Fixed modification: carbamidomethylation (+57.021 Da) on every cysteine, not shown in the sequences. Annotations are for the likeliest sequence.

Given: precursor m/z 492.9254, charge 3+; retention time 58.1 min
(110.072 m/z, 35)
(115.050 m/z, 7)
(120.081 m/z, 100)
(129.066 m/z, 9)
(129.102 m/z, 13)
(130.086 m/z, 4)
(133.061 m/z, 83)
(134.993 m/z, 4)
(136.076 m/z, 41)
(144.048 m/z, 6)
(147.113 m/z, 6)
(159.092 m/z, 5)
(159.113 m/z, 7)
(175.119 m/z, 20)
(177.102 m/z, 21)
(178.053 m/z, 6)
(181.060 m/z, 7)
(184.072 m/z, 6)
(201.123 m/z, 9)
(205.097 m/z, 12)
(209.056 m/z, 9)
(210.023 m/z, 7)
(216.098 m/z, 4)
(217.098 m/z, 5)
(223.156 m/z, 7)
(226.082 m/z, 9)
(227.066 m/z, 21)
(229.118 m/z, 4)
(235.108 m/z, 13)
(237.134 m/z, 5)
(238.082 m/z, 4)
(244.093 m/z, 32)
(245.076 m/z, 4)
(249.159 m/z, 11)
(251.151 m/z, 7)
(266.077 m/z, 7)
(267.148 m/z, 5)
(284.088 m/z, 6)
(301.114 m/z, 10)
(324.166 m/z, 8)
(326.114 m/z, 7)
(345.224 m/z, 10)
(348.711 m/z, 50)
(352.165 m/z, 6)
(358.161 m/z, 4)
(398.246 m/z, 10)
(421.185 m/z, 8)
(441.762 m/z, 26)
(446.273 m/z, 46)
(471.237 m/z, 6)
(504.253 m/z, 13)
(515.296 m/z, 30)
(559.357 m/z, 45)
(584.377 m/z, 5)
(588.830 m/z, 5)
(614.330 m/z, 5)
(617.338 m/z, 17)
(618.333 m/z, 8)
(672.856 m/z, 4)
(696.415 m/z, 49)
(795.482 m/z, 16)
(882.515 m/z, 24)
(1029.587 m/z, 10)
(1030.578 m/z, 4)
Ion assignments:
175.119 y1
345.224 y3
446.273 y4
559.357 y5
696.415 y6
348.711 y6^2
795.482 y7
398.246 y7^2
882.515 y8
441.762 y8^2
1029.587 y9
515.296 y9^2
588.830 y10^2
617.338 y11^2
244.093 b2
301.114 b3
672.856 y12-17^2
226.082 b2-18
227.066 b2-17
284.088 b3-17
216.098 a2
177.102 internal GF-28
205.097 internal GF
217.098 internal FS-18
223.156 internal HI-28
235.108 internal FS
237.134 internal VH
251.151 internal HI
324.166 internal SVH
352.165 internal GFF
471.237 internal FSVH
110.072 imm H
120.081 imm F
What it could be:
- DQGFFSVHITGLR, 99%
Theoretical neutral mass: 1475.7521 Da
Precursor mass error: +1.5 ppm
Intensity explained: 68%
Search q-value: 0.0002

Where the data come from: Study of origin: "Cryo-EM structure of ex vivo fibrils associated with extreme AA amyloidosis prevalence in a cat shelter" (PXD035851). Origin (species): Felis catus. Sample details: strain: domestic short hair; material: kidney; health: AA amyloidosis with renal failure; setting: animal shelter. The peptides come from proteins digested with trypsin. MS instrument: Q Exactive | fragmentation: HCD.